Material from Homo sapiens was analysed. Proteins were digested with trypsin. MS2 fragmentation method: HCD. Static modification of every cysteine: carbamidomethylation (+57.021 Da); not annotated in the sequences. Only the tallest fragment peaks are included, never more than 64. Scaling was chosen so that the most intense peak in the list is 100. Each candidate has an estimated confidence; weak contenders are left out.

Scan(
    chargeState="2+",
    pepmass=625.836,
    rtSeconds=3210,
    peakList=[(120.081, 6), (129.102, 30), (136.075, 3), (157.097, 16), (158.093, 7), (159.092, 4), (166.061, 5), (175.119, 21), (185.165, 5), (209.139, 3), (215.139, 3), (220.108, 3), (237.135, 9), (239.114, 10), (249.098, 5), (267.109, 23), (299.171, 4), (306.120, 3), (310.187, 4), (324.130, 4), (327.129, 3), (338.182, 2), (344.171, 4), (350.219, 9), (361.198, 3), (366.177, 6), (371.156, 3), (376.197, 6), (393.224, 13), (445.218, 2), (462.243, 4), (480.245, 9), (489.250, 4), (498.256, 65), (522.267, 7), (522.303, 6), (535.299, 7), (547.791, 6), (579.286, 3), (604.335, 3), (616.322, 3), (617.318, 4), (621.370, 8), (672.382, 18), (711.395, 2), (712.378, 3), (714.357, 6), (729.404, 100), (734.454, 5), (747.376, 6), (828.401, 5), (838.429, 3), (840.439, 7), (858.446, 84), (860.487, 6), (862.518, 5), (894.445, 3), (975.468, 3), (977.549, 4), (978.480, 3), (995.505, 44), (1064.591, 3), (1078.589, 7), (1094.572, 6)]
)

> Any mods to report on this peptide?
Reportable modification: yes; carbamylation on the N-terminus.

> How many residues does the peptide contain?
The peptide has 10 residues.

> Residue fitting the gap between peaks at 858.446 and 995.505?
That is a gap of 137.059, so it matches histidine (H) (residue mass 137.059).

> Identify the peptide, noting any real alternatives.
[Carbamyl]-LVHEGPLTWR
Confidence: 99%

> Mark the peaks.
- 129.102: a1
- 157.097: b1
- 158.093: y1-NH3
- 159.092: imm. W
- 175.119: y1
- 209.139: int(VH-CO)
- 215.139: int(LT)
- 237.135: int(VH)
- 239.114: int(HE-CO)
- 249.098: int(HE-H2O)
- 267.109: int(HE)
- 306.120: int(HEG-H2O)
- 324.130: int(HEG)
- 344.171: y2-NH3
- 361.198: y2
- 366.177: int(VHE)
- 393.224: b3
- 445.218: y3-NH3
- 462.243: y3
- 489.250: y8-H2O^2+
- 498.256: y8^2+
- 522.267: b4
- 547.791: y9^2+
- 579.286: b5
- 617.318: precursor-NH3^2+
- 672.382: y5
- 711.395: y6-H2O
- 712.378: y6-NH3
- 729.404: y6
- 840.439: y7-H2O
- 858.446: y7
- 978.480: y8-NH3
- 995.505: y8
- 1094.572: y9

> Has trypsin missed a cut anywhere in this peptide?
Count: 0.